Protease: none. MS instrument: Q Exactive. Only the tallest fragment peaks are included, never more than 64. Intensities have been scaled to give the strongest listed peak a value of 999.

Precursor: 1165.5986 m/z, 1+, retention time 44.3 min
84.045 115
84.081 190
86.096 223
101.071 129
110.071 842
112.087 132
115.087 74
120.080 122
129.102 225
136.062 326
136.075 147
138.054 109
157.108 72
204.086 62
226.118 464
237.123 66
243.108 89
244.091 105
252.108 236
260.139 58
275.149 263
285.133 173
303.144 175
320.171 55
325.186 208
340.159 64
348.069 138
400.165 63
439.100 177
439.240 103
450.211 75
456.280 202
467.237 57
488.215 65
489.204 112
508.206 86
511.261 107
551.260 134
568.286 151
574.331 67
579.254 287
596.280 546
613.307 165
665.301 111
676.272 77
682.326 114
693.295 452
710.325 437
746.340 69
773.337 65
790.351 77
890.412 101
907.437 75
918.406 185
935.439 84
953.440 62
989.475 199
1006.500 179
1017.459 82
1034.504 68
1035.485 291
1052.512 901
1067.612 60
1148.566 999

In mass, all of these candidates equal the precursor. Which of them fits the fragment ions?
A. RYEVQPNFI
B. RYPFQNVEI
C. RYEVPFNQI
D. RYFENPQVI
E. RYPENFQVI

Option D. Compare the matched b and y ions: 2 for A, 2 for B, 2 for C, 7 for D and 3 for E.

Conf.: 0.99
Fragment assignments: 84.045 immonium E-H2O, 86.096 immonium L/I, 101.071 immonium Q, 112.087 immonium R-NH3, 120.080 immonium F, 136.075 immonium Y, 320.171 b2, 325.186 int(PQV), 340.159 int(NPQ), 439.240 a3, 456.280 y4, 467.237 b3, 488.215 int(FENP), 568.286 a4, 579.254 b4-NH3, 596.280 b4, 682.326 a5, 693.295 b5-NH3, 710.325 b5, 790.351 b6-NH3, 907.437 a7, 918.406 b7-NH3, 935.439 b7, 1034.504 b8, 1148.566 precursor-NH3